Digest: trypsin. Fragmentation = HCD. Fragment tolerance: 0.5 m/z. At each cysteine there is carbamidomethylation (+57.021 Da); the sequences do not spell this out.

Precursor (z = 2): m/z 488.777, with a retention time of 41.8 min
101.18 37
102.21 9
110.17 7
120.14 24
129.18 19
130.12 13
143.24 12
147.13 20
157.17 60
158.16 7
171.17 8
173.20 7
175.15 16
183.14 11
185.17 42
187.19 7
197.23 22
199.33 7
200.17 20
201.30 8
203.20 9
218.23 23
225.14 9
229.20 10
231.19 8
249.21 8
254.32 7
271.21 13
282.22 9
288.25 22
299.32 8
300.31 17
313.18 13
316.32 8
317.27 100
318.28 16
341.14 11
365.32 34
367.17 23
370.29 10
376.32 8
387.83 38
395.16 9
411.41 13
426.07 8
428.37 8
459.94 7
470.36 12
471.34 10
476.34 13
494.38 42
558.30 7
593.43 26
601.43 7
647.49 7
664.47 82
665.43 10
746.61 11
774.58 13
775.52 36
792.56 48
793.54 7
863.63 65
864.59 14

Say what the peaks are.
147.13 is y1; 218.23 is y2; 365.32 is y3; 494.38 is y4; 593.43 is y5; 664.47 is y6; 792.56 is y7; 863.63 is y8; 185.17 is b2; 313.18 is b3; 129.18 is y1-H2O; 200.17 is y2-H2O; 476.34 is y4-H2O; 647.49 is y6-NH3; 775.52 is y7-NH3; 157.17 is a2; 120.14 is F immonium; 665.43 is y6 M+1; 793.54 is y7 M+1; 864.59 is y8 M+1

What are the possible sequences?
{"IAQAVEFAK": "99%"}

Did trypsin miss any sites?
Missed cleavages: none.

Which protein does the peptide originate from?
Potassium channel, beta subunit, putative (DR_2317, Q9RS10), residues 159 to 167.

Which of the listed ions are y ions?
y1, y2, y3, y4, y5, y6, y7 and y8.

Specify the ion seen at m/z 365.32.
m/z 365.32 is y3: the last 3 residues (FAK), charge 1+.